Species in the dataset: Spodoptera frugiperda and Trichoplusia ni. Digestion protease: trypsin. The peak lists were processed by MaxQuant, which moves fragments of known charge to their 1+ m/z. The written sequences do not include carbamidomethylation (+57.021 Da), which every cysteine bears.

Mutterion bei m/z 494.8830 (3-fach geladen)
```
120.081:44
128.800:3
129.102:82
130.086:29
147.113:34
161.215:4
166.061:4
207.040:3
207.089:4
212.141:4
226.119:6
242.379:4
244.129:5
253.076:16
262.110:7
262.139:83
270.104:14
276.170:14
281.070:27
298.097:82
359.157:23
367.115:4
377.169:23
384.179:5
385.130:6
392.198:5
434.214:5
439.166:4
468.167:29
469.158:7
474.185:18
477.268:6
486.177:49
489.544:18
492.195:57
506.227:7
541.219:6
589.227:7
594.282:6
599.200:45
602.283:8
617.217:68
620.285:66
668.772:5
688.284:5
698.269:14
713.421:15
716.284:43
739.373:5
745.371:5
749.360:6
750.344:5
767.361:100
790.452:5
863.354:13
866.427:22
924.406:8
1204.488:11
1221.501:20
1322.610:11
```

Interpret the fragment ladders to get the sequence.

The neutral mass calculated from the precursor m/z 494.8830 and charge 3+ is 1481.627 Da.

Starting from water plus a proton (19.018), the y series reads from the C-terminus:
y1 147.113: +128.095 = K
y2 262.139: +115.026 = D
y3 377.169: +115.030 = D
y4 492.195: +115.026 = D
y5 620.285: +128.090 = K
y6 767.361: +147.076 = F
y7 866.427: +99.066 = V
y 1322.610: +456.183 = a gap, left open
From the last y ion up to MH+: 160.02 = C(+57.02)

b series from the N-terminal end, starting value H+ (1.007):
b2 298.097: +297.090 = a gap that fits C(+57.02) + H (order open)
b3 385.130: +87.033 = S
b4 486.177: +101.047 = T
b5 617.217: +131.040 = M
b6 716.284: +99.067 = V
b7 863.354: +147.070 = F
b 1221.501: +358.147 = a gap, left open
The whole peptide (MH+ - H2O) lies 243.12 above the last b ion, matching a gap that fits D + K, or R + S (order open)

b 298.097 plus y 1322.610 differs from the neutral mass plus two protons by 137.07 = H

Record: peptide CHSTMVFKDDDK, matched; mass 1481.628 Da, calculated.

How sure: 99%
Fragment matches:
y1 +K: 147.113
y2 +D: 262.139
y3 +D: 377.169
y4 +D: 492.195
y5 +K: 620.285
y6 +F: 767.361
y6 2+: 384.179
y7 +V: 866.427
y11: 1322.610
b2 +CH: 298.097
b3 +S: 385.130
b4 +T: 486.177
b5 +M: 617.217
b6 +V: 716.284
b7 +F: 863.354
b10 +KDD: 1221.501
b11 2+ +D: 668.772
y1-H2O: 129.102
y1-NH3: 130.086
y2-H2O: 244.129
y3-H2O: 359.157
y4-H2O: 474.185
y5-H2O: 602.283
b3-H2O: 367.115
b4-H2O: 468.167
b5-H2O: 599.200
b6-H2O: 698.269
b10-NH3: 1204.488
a2: 270.104
a5: 589.227
int FK: 276.170
int FKDD: 506.227
F immonium: 120.081